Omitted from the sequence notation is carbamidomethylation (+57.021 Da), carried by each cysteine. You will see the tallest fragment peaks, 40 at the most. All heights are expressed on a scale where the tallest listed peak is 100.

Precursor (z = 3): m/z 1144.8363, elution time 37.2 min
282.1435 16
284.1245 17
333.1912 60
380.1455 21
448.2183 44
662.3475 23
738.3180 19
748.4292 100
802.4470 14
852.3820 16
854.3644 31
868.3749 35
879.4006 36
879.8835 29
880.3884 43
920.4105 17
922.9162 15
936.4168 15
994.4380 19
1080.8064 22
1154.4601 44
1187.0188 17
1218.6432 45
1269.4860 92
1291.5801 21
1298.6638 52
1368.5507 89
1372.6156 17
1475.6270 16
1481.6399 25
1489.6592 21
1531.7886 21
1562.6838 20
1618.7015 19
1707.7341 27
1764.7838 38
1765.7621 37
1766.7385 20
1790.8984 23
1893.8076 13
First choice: [Carbamyl]-M[Oxidation]KSEPDKADPFSFEGPEIVDCDGCTIDWK [strong, 85%]; alternatively other [very weak, 15%]
Formula: C147H218N36O53S3
Precursor error: +6.9 ppm
Taxon: Homo sapiens
Measured neutral mass: 3431.487 Da
Order taken from the database: M1-F13, E14-G15, P16-E17, G23-C24, T25-I26, W28-K29
Fragment ions: 333.1912 y2; 448.2183 y3; 662.3475 y5; 879.4006 y7; 994.4380 y8; 1154.4601 y9; 1269.4860 y10; 1368.5507 y11; 1481.6399 y12; 1707.7341 y14; 854.3644 y14^2+; 1893.8076 y16; 284.1245 internal ADP

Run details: Taxonomy: Homo sapiens. Recorded for this sample: run type: fraction series; strain: Hep3B; material: cells; health: hepatocellular carcinoma; method: Q Exactive, data-dependent LC-MS/MS; fraction: fraction 3. Precursor fragmentation: HCD.